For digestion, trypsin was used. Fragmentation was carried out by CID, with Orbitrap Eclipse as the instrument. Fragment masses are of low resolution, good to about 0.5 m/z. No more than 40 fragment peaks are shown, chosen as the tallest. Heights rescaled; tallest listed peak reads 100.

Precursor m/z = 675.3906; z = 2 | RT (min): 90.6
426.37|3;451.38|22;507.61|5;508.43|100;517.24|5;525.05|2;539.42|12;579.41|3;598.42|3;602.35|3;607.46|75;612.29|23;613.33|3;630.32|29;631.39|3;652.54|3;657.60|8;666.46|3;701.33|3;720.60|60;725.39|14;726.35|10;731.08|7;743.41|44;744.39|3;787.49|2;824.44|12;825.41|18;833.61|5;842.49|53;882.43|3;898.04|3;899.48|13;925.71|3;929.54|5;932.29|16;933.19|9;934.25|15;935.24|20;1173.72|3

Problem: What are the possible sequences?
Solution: DWNTLIVGK(tmtpro)
Confidence in the match: secure, 99%

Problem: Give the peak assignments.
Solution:
451.38 → y1
508.43 → y2
607.46 → y3
720.60 → y4
833.61 → y5
525.05 → y7²⁺
517.24 → b4
630.32 → b5
743.41 → b6
842.49 → b7
899.48 → b8
612.29 → b5-H2O
725.39 → b6-H2O
824.44 → b7-H2O
825.41 → b7-NH3
882.43 → b8-NH3
602.35 → a5
666.46 → precursor-H2O²⁺
631.39 → b5 iso1
744.39 → b6 iso1